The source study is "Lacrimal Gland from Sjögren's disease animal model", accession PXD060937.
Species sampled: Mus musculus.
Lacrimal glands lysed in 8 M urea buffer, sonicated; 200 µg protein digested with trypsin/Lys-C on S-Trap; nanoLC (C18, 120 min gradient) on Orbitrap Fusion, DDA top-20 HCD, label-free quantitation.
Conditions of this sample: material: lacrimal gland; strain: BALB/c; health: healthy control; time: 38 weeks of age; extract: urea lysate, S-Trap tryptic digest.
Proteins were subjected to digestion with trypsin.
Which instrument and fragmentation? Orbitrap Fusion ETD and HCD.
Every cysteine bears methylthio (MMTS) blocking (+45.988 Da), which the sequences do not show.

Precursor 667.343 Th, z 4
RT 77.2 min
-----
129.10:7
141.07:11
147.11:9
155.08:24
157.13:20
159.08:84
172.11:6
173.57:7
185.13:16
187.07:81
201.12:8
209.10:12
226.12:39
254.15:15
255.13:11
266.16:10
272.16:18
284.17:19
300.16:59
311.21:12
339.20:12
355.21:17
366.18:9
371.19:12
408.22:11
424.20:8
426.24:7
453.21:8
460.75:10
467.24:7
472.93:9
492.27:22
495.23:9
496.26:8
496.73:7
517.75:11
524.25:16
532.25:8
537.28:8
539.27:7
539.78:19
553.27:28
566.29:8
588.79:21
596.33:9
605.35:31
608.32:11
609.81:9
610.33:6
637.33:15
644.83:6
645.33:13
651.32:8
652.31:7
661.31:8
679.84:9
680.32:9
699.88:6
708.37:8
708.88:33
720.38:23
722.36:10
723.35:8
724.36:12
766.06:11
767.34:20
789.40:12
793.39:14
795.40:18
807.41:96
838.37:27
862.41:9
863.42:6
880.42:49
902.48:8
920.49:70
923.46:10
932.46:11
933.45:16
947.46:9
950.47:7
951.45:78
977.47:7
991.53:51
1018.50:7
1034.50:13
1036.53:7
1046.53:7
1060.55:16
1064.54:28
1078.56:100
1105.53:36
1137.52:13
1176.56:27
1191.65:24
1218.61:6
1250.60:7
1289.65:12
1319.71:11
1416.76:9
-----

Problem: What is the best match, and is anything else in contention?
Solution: DALASAAGHLDDLPGALSALSDLHAHK
Confidence in the match: confident, 99%
Alternative assignments: none

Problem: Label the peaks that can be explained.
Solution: 147.11 = y1; 284.17 = y2; 355.21 = y3; 492.27 = y4; 605.35 = y5; 720.38 = y6; 807.41 = y7; 920.49 = y8; 460.75 = y8^2+; 991.53 = y9; 1078.56 = y10; 539.78 = y10^2+; 1191.65 = y11; 596.33 = y11^2+; 1319.71 = y13; 1416.76 = y14; 708.88 = y14^2+; 472.93 = y14^3+; 766.06 = y23^3+; 187.07 = b2; 300.16 = b3; 371.19 = b4; 1137.52 = b12; 1250.60 = b13; 129.10 = y1-H2O; 266.16 = y2-H2O; 789.40 = y7-H2O; 902.48 = y8-H2O; 1060.55 = y10-H2O; 699.88 = y14-H2O^2+; 159.08 = a2; 272.16 = a3; 155.08 = int PG; 157.13 = int AL-CO; 185.13 = int AL; 201.12 = int LS; 209.10 = int HA; 226.12 = int PGA; 339.20 = int LPGA; 366.18 = int HLD; 426.24 = int PGALS; 453.21 = int SDLH

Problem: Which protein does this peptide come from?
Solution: Hemoglobin subunit alpha (Hba, P01942), residues 65 to 91; it is shared, with other genes numbering 1.

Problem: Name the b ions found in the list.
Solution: b2, b3, b4, b12 and b13.